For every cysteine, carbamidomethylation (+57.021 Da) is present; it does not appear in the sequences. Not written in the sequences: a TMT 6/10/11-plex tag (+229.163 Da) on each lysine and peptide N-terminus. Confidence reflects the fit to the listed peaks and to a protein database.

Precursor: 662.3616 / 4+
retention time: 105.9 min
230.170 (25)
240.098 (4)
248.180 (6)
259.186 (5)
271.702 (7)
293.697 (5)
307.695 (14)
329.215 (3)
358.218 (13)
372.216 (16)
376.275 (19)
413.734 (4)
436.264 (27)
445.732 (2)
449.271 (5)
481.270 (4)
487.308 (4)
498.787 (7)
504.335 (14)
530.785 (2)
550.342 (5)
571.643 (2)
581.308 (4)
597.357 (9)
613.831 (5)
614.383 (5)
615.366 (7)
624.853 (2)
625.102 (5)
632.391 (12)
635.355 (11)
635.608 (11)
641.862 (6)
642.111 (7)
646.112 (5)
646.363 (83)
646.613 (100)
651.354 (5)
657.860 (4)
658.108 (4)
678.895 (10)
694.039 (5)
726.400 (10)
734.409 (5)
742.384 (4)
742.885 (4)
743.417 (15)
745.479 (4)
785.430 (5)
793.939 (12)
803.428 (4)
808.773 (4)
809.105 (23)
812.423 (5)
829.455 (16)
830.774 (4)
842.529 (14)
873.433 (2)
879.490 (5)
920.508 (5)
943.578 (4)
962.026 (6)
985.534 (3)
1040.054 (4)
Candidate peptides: {"IRDEM[Oxidation]VATEQERTPLQQK": "confident, 99%"}
Share of listed intensity explained: 65%
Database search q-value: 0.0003
Organism: Homo sapiens
Precursor neutral mass: 2645.417 Da
Order taken from the database: I1-D3, Q10-E11
Peaks accounted for: 230.170 whole tag, 307.695 b3++, 372.216 b4++, 376.275 y1, 445.732 b5++, 487.308 y2-NH3, 504.335 y2, 530.785 b7++, 550.342 y7++, 581.308 b8++, 597.357 b3-NH3, 614.383 b3, 615.366 y3-NH3, 632.391 y3, 646.363 prec-CH4SO++++, 646.613 prec-CH4SO++++ iso1, 657.860 prec-H2O++++, 658.108 prec-NH3++++, 678.895 y9++, 726.400 b4-NH3, 734.409 y10-H2O++, 743.417 b4, 745.479 y4, 785.430 y11-NH3++, 793.939 y11++, 829.455 y12++, 842.529 y5, 873.433 b5-NH3, 943.578 y6

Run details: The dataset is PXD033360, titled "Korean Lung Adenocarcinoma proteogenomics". The sample was taken from Homo sapiens. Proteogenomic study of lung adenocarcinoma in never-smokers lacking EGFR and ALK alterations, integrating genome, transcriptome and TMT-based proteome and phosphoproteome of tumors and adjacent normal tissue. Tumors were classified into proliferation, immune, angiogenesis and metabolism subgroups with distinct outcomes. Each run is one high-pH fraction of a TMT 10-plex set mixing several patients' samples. Sample conditions: material: lung tissue; clinical group: never-smoker lung adenocarcinoma without EGFR or ALK alteration; extract: tryptic peptides, high-pH reversed-phase fraction, global proteome; fraction: 8. The protease used was trypsin. Fragmentation was carried out by HCD, with Q Exactive as the instrument.